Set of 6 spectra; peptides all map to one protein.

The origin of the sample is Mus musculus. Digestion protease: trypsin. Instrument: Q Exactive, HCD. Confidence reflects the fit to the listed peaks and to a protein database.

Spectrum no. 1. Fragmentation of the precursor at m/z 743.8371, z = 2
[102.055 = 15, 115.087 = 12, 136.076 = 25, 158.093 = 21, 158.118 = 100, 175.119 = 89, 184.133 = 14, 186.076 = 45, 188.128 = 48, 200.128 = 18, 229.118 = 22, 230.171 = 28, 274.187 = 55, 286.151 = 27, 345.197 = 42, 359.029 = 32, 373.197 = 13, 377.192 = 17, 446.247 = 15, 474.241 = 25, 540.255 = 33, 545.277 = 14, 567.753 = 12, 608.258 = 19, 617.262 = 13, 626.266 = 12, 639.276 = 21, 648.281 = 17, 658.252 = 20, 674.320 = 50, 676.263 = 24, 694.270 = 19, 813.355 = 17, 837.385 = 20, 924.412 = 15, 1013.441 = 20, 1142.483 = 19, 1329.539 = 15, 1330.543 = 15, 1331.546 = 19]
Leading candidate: [+229.1629]-DEAEYSC[+57.0215]EVR
Match confidence: almost certain, 99%
Assigned peaks:
[102.055 = 15 imm(E), 115.087 = 12 ?, 136.076 = 25 imm(Y), 158.093 = 21 y1-NH3, 158.118 = 100 ?, 175.119 = 89 y1, 184.133 = 14 ?, 186.076 = 45 ?, 188.128 = 48 ?, 200.128 = 18 ?, 229.118 = 22 internal EV, 230.171 = 28 whole tag, 274.187 = 55 y2, 286.151 = 27 ?, 345.197 = 42 b1, 359.029 = 32 ?, 373.197 = 13 ?, 377.192 = 17 ?, 446.247 = 15 a2, 474.241 = 25 b2, 540.255 = 33 ?, 545.277 = 14 b3, 567.753 = 12 ?, 608.258 = 19 ?, 617.262 = 13 ?, 626.266 = 12 ?, 639.276 = 21 ?, 648.281 = 17 ?, 658.252 = 20 ?, 674.320 = 50 b4, 676.263 = 24 ?, 694.270 = 19 ?, 813.355 = 17 y6, 837.385 = 20 b5, 924.412 = 15 b6, 1013.441 = 20 y8, 1142.483 = 19 y9, 1329.539 = 15 ?, 1330.543 = 15 ?, 1331.546 = 19 ?]

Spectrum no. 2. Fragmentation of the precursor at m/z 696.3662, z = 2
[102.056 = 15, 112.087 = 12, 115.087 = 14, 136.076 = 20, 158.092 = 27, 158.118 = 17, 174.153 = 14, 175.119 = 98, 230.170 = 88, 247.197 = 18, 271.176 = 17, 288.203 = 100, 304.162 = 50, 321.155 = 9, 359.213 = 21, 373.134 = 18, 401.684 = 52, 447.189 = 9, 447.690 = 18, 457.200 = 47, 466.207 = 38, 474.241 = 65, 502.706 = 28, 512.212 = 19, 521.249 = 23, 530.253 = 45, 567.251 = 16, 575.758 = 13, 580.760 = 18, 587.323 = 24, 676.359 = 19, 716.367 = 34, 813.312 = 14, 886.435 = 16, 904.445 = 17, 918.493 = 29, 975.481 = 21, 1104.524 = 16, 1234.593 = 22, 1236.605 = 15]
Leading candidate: [+229.1629]-EDLETSAELR
Match confidence: almost certain, 99%
Assigned peaks:
[102.056 = 15 imm(E), 112.087 = 12 imm(R-NH3), 115.087 = 14 ?, 136.076 = 20 ?, 158.092 = 27 y1-NH3, 158.118 = 17 ?, 174.153 = 14 ?, 175.119 = 98 y1, 230.170 = 88 whole tag, 247.197 = 18 ?, 271.176 = 17 y2-NH3, 288.203 = 100 y2, 304.162 = 50 ?, 321.155 = 9 ?, 359.213 = 21 b1, 373.134 = 18 ?, 401.684 = 52 ?, 447.189 = 9 ?, 447.690 = 18 ?, 457.200 = 47 ?, 466.207 = 38 ?, 474.241 = 65 b2, 502.706 = 28 ?, 512.212 = 19 ?, 521.249 = 23 ?, 530.253 = 45 ?, 567.251 = 16 ?, 575.758 = 13 ?, 580.760 = 18 ?, 587.323 = 24 b3, 676.359 = 19 y6, 716.367 = 34 b4, 813.312 = 14 ?, 886.435 = 16 b6-H2O, 904.445 = 17 b6, 918.493 = 29 y8, 975.481 = 21 b7, 1104.524 = 16 b8, 1234.593 = 22 ?, 1236.605 = 15 ?]

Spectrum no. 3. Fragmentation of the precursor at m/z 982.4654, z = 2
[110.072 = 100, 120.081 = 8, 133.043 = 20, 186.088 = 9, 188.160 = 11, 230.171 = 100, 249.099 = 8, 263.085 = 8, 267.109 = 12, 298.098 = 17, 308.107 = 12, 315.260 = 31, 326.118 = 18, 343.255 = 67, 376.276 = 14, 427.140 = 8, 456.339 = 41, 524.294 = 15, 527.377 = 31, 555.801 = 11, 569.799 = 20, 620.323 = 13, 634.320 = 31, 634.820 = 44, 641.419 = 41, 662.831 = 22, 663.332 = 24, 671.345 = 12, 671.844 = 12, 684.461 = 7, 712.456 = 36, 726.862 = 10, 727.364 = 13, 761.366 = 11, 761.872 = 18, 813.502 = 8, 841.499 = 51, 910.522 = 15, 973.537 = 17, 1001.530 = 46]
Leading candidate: [+229.1629]-LLANAEC[+57.0215]HEGQSVC[+57.0215]F
Match confidence: almost certain, 99%
Assigned peaks:
[110.072 = 100 imm(H), 120.081 = 8 imm(F), 133.043 = 20 imm(C(cam)), 186.088 = 9 internal AN, 188.160 = 11 ?, 230.171 = 100 whole tag, 249.099 = 8 internal HE-H2O, 263.085 = 8 ?, 267.109 = 12 internal HE, 298.098 = 17 internal C[+57.0215]H, 308.107 = 12 y2-H2O, 315.260 = 31 a1, 326.118 = 18 y2, 343.255 = 67 b1, 376.276 = 14 ?, 427.140 = 8 internal EC[+57.0215]H, 456.339 = 41 b2, 524.294 = 15 ?, 527.377 = 31 b3, 555.801 = 11 ?, 569.799 = 20 b8++, 620.323 = 13 ?, 634.320 = 31 b9++, 634.820 = 44 b9++ M+1, 641.419 = 41 b4, 662.831 = 22 b10++, 663.332 = 24 b10++ M+1, 671.345 = 12 ?, 671.844 = 12 ?, 684.461 = 7 a5, 712.456 = 36 b5, 726.862 = 10 b11++, 727.364 = 13 b11++ M+1, 761.366 = 11 b12-H2O++, 761.872 = 18 b12-H2O++ M+1, 813.502 = 8 a6, 841.499 = 51 b6, 910.522 = 15 ?, 973.537 = 17 a7, 1001.530 = 46 b7]

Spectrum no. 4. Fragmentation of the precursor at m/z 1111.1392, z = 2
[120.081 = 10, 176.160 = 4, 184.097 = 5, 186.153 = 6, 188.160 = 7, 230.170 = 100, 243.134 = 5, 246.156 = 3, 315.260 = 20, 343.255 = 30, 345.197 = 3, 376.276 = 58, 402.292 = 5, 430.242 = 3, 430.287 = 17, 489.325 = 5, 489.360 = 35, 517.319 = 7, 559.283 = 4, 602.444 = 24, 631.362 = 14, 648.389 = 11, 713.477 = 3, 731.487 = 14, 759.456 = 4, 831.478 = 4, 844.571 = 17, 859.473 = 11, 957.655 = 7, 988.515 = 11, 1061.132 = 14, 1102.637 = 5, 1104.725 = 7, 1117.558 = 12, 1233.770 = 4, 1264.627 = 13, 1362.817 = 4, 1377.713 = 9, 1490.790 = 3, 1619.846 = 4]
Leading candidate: [+229.1629]-LSSNK[+100.0160]EEFILEILK[+229.1629]
Match confidence: highly likely, 90%
Assigned peaks:
[120.081 = 10 imm(F), 176.160 = 4 ?, 184.097 = 5 ?, 186.153 = 6 ?, 188.160 = 7 ?, 230.170 = 100 whole tag, 243.134 = 5 internal LE, 246.156 = 3 ?, 315.260 = 20 a1, 343.255 = 30 b1, 345.197 = 3 ?, 376.276 = 58 y1, 402.292 = 5 a2, 430.242 = 3 ?, 430.287 = 17 b2, 489.325 = 5 a3, 489.360 = 35 y2, 517.319 = 7 b3, 559.283 = 4 b7++, 602.444 = 24 y3, 631.362 = 14 b4, 648.389 = 11 ?, 713.477 = 3 y4-H2O, 731.487 = 14 y4, 759.456 = 4 ?, 831.478 = 4 a5, 844.571 = 17 y5, 859.473 = 11 b5, 957.655 = 7 y6, 988.515 = 11 b6, 1061.132 = 14 ?, 1102.637 = 5 p-NH3++, 1104.725 = 7 y7, 1117.558 = 12 b7, 1233.770 = 4 y8, 1264.627 = 13 b8, 1362.817 = 4 y9, 1377.713 = 9 b9, 1490.790 = 3 b10, 1619.846 = 4 b11]

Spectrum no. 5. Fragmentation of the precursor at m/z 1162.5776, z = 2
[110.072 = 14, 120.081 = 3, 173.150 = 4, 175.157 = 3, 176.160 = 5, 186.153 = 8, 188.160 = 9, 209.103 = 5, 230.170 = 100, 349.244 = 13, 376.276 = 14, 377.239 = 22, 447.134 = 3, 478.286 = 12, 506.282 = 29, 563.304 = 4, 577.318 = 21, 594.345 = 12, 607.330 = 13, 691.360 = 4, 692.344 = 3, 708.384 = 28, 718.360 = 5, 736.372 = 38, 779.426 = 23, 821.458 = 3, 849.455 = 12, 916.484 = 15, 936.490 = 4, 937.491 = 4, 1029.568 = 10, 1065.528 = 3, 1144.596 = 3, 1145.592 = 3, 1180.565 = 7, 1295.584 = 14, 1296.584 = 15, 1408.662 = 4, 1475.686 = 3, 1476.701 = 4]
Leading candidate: [+229.1629]-FETEISEDDIHANW[+31.9898]K[+229.1629]
Match confidence: highly likely, 90%
Assigned peaks:
[110.072 = 14 imm(H), 120.081 = 3 imm(F), 173.150 = 4 ?, 175.157 = 3 ?, 176.160 = 5 ?, 186.153 = 8 ?, 188.160 = 9 ?, 209.103 = 5 internal HA, 230.170 = 100 whole tag, 349.244 = 13 a1, 376.276 = 14 y1, 377.239 = 22 b1, 447.134 = 3 internal SEDD, 478.286 = 12 a2, 506.282 = 29 b2, 563.304 = 4 ?, 577.318 = 21 y2-NH3, 594.345 = 12 y2, 607.330 = 13 b3, 691.360 = 4 y3-NH3, 692.344 = 3 ?, 708.384 = 28 y3, 718.360 = 5 b4-H2O, 736.372 = 38 b4, 779.426 = 23 y4, 821.458 = 3 a5, 849.455 = 12 b5, 916.484 = 15 y5, 936.490 = 4 b6, 937.491 = 4 b6 M+1, 1029.568 = 10 y6, 1065.528 = 3 b7, 1144.596 = 3 y7, 1145.592 = 3 y7 M+1, 1180.565 = 7 b8, 1295.584 = 14 b9, 1296.584 = 15 b9 M+1, 1408.662 = 4 b10, 1475.686 = 3 y10, 1476.701 = 4 y10 M+1]

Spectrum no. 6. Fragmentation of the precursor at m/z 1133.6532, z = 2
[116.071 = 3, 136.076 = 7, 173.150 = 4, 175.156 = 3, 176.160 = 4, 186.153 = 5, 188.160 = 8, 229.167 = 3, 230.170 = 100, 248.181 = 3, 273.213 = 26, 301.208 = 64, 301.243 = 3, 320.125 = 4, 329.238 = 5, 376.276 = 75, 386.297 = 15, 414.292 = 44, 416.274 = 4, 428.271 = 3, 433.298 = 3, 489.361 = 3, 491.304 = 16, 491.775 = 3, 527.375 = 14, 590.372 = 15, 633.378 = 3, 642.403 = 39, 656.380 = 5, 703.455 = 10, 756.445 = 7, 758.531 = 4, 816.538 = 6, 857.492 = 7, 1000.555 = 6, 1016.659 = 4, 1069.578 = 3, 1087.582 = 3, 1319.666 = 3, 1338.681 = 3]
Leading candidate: [+229.1629]-AIIDNTE[+14.0157]SYSLLIVDK[+229.1629]
Match confidence: highly likely, 90%
Assigned peaks:
[116.071 = 3 ?, 136.076 = 7 imm(Y), 173.150 = 4 ?, 175.156 = 3 ?, 176.160 = 4 ?, 186.153 = 5 ?, 188.160 = 8 ?, 229.167 = 3 ?, 230.170 = 100 whole tag, 248.181 = 3 ?, 273.213 = 26 a1, 301.208 = 64 b1, 301.243 = 3 ?, 320.125 = 4 ?, 329.238 = 5 ?, 376.276 = 75 y1, 386.297 = 15 a2, 414.292 = 44 b2, 416.274 = 4 ?, 428.271 = 3 ?, 433.298 = 3 ?, 489.361 = 3 ?, 491.304 = 16 y2, 491.775 = 3 ?, 527.375 = 14 b3, 590.372 = 15 y3, 633.378 = 3 ?, 642.403 = 39 b4, 656.380 = 5 ?, 703.455 = 10 y4, 756.445 = 7 b5, 758.531 = 4 ?, 816.538 = 6 y5, 857.492 = 7 b6, 1000.555 = 6 b7, 1016.659 = 4 y7, 1069.578 = 3 b8-H2O, 1087.582 = 3 b8, 1319.666 = 3 b10-H2O, 1338.681 = 3 ?]

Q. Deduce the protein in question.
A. Titin (Ttn, A2ASS6).